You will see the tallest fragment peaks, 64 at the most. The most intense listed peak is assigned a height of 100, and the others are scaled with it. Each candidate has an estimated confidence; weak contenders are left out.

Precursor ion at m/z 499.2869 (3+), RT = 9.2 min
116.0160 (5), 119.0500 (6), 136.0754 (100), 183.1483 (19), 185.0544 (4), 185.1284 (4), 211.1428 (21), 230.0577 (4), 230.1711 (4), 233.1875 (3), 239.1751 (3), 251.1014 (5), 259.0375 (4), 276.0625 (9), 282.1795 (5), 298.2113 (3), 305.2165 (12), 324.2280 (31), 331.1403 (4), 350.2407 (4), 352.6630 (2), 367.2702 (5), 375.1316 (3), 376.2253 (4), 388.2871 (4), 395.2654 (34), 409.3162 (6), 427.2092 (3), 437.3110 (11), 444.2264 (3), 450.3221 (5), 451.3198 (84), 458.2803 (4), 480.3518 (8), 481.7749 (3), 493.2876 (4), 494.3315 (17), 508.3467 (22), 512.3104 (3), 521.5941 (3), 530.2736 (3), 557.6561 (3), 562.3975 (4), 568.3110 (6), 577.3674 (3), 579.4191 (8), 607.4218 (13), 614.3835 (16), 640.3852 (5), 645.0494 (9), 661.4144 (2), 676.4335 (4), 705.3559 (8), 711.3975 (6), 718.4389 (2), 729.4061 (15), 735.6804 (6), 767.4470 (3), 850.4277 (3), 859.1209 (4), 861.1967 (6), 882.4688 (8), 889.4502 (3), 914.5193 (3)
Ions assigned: 451.3198 (y1); 614.3835 (y2); 729.4061 (y3); 889.4502 (y4); 530.2736 (y6++); 211.1428 (b2); 324.2280 (b3); 437.3110 (b4); 508.3467 (b5); 607.4218 (b6); 767.4470 (b7); 882.4688 (b8); 711.3975 (y3-H2O); 183.1483 (a2); 409.3162 (a4); 480.3518 (a5); 579.4191 (a6); 493.2876 (parent-H2O+++); 185.1284 (int LA); 276.0625 (int C(cam)D); 298.2113 (int LLA); 331.1403 (int AVC(cam)); 375.1316 (int VC(cam)D); 395.2654 (int PLLA); 444.2264 (int LAVC(cam)); 494.3315 (int PLLAV); 136.0754 (immonium Y); 305.2165 (intact tag)
Candidates, best first:
#1 LPLLAVC(cam)DYK(tmtpro)	almost certain
Modifications: carbamidomethylation on C7 and a TMTpro tag on K10
Elemental formula: C63[13C]7H115N13[15N]2O18S
Theoretical neutral mass: 1494.8441 Da
Matched intensity: 76%
Organism: Homo sapiens
Neutral mass: 1494.839 Da

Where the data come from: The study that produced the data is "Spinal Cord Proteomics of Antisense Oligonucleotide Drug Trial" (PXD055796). Source organism: Homo sapiens. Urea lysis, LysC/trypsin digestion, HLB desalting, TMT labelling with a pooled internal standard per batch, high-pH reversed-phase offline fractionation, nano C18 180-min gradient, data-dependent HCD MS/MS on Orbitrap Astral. Sample details: run type: fraction series; material: spinal cord tissue; extract: high-pH reversed-phase peptide fraction; fraction: 06. Enzyme used for proteolysis: trypsin. Instrument: Orbitrap Astral, HCD.